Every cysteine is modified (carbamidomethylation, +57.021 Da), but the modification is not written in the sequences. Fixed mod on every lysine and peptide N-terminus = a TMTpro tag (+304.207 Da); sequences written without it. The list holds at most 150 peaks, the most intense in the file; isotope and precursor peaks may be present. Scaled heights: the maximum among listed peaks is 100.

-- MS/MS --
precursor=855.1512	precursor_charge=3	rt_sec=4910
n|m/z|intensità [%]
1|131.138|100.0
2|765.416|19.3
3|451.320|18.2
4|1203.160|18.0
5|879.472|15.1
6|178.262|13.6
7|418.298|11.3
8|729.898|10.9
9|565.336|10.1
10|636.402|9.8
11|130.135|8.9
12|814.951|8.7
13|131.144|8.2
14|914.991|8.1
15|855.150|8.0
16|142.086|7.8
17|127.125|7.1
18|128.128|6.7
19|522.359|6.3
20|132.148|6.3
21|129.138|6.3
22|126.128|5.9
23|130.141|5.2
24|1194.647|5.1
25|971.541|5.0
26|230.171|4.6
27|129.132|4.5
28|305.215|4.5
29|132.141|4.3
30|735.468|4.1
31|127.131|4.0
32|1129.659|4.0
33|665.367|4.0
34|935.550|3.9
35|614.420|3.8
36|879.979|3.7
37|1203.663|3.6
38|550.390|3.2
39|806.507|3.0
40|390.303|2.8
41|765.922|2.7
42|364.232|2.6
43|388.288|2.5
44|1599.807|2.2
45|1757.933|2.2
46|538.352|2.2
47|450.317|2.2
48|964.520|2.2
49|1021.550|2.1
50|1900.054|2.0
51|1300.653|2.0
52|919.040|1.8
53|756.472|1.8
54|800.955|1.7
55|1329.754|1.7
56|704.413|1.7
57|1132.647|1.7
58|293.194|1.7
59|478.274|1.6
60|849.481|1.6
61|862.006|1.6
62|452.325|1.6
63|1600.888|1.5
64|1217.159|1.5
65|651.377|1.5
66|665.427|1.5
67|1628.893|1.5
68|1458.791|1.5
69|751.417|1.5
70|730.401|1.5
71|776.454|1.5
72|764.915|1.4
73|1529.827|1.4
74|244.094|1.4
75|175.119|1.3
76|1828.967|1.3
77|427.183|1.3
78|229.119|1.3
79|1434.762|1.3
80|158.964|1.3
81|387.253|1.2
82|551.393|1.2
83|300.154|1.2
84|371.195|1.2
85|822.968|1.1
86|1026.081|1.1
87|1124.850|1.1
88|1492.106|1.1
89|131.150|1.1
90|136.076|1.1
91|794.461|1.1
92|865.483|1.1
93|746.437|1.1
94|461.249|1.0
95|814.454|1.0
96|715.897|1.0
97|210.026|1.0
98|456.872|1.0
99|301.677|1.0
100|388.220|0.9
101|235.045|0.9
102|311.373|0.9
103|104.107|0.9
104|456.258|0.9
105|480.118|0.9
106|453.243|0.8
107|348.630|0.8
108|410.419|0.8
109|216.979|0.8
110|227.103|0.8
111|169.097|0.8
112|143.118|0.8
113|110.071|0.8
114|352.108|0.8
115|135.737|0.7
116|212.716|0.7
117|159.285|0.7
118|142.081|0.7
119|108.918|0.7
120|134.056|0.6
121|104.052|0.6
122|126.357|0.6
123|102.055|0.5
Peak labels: y1 +K = 451.320; y2 +A = 522.359; y3 +N = 636.402; y4 +V = 735.468; y5 +A = 806.507; y6 +E = 935.550; b1 +L = 418.298; b4(2+) +AQR = 387.253; b7 +LQD = 1129.659; b7(2+) = 565.336; b9 +AE = 1329.754; b10 +E = 1458.791; b10(2+) = 729.898; b11 +A = 1529.827; b11(2+) = 765.416; b12 +V = 1628.893; b12(2+) = 814.951; b13 +E = 1757.933; b13(2+) = 879.472; b14 +A = 1828.967; b14(2+) = 914.991; b15(2+) +V = 964.520; b16(2+) +N = 1021.550; b4-NH3 = 756.472; a1 = 390.303; precursor-NH3(3+) = 849.481; precursor(3+) = 855.150; int(VE) = 229.119; int(QD) = 244.094; int(EAV) = 300.154; int(AVEA) = 371.195; imm E = 102.055; whole tag = 305.215; reporter ion = 126.128; reporter ion = 127.125; reporter ion = 127.131; reporter ion = 128.128; reporter ion = 129.132; reporter ion = 129.138; reporter ion = 130.135; reporter ion = 130.141; reporter ion = 131.138; reporter ion = 131.144; reporter ion = 131.150; reporter ion = 132.141; reporter ion = 132.148; y1+i = 452.325; b10(2+)+i = 730.401; b11(2+)+i = 765.922; b13(2+)+i = 879.979
Peptide call: LAQRLQDAEEAVEAVNAK
Chance of being right: 99%
Modifications: only the fixed ones | Formula: C98[13C]14H189N27[15N]4O36 | Theoretical neutral mass: 2562.4263 Da | Error: +2.1 ppm | Matched intensity: 71% | Order not shown by the fragments: A2-R4, L5-D7, A8-E9

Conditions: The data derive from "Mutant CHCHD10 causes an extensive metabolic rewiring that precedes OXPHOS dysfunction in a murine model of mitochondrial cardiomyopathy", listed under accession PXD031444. Species sampled: Mus musculus. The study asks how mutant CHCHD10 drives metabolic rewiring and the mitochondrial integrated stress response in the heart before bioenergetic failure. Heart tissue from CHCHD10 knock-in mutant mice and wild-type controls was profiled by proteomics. Recorded for this sample: material: heart. Protease used: trypsin. MS/MS on Orbitrap Fusion Lumos, fragmentation by HCD.